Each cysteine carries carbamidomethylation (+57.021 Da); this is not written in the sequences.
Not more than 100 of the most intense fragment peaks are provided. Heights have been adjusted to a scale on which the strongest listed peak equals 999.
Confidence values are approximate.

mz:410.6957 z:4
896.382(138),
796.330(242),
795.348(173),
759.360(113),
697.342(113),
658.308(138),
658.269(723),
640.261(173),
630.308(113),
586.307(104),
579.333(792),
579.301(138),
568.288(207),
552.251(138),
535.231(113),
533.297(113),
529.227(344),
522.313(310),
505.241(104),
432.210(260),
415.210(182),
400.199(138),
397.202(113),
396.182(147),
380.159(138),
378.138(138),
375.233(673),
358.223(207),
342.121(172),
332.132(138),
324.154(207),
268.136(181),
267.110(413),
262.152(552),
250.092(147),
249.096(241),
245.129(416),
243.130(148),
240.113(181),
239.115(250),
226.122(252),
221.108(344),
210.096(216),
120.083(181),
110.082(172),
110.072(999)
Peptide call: HEERQDEHGFISR (99%)
Formula: C68H102N24O24 | Calculated monoisotopic mass: 1638.7499 Da | Explained intensity: 47% | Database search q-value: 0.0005 | From protein: Alpha-crystallin B chain (Cryab, P23927) | Residues: 104-116 | Precursor neutral mass: 1638.754 Da
Ions assigned: {"immonium H": 110.072, "y5": 579.333, "y3": 375.233, "y2": 262.152, "y2-NH3": 245.129, "b2": 267.110, "y4": 522.313, "a2": 239.115, "b2-H2O": 249.096, "immonium F": 120.083, "b6": 795.348, "b3-H2O": 378.138, "b4": 552.251, "b4-NH3": 535.231}

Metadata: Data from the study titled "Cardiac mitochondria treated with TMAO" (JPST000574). The biological source of the sample is Mus musculus. Cardiac mitochondrial fractions; SDS-PAGE lanes cut into 7 sections, in-gel trypsin digestion; nano-LC (ChromeXP C18 chip, trap and elute, 40 min gradient) coupled to TripleTOF 5600+ via nano-ESI, duplicate injections. Experimental condition: run type: fraction series; material: cardiac mitochondria; extract: SDS-PAGE in-gel tryptic digest. Digestion of the proteins employed trypsin. Instrument: TripleTOF 5600.